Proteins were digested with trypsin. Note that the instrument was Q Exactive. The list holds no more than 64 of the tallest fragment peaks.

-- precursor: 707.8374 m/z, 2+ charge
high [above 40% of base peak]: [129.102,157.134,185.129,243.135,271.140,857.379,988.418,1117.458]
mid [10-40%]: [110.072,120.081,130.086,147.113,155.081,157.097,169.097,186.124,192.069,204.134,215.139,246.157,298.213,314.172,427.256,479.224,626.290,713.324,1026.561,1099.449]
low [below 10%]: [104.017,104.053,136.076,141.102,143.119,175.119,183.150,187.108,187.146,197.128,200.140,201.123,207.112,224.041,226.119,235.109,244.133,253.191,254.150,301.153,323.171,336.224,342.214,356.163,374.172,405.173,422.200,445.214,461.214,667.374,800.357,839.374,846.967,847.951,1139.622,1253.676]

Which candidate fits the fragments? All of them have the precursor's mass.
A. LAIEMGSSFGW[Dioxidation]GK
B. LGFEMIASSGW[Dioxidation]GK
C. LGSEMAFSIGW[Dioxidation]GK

LAIEMGSSFGW[Dioxidation]GK, labeled A. Matched fragment ions of the b and y series: 13 for A, 4 for B and 4 for C.

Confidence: highly likely, 90%
Explained peaks: 147.113 (y1 +K), 204.134 (y2 +G), 422.200 (y3 +W[Dioxidation]), 479.224 (y4 +G), 626.290 (y5 +F), 713.324 (y6 +S), 800.357 (y7 +S), 857.379 (y8 +G), 988.418 (y9 +M), 1117.458 (y10 +E), 185.129 (b2 +LA), 298.213 (b3 +I), 427.256 (b4 +E), 129.102 (y1-H2O), 130.086 (y1-NH3), 186.124 (y2-H2O), 187.108 (y2-NH3), 405.173 (y3-NH3), 461.214 (y4-H2O), 839.374 (y8-H2O), 1099.449 (y10-H2O), 157.134 (a2), 207.112 (internal SF-CO), 215.139 (internal IE-CO), 235.109 (internal SF), 243.135 (internal IE), 314.172 (internal AIE), 356.163 (internal IEM-H2O), 374.172 (internal IEM), 445.214 (internal AIEM), 104.053 (immonium M), 120.081 (immonium F)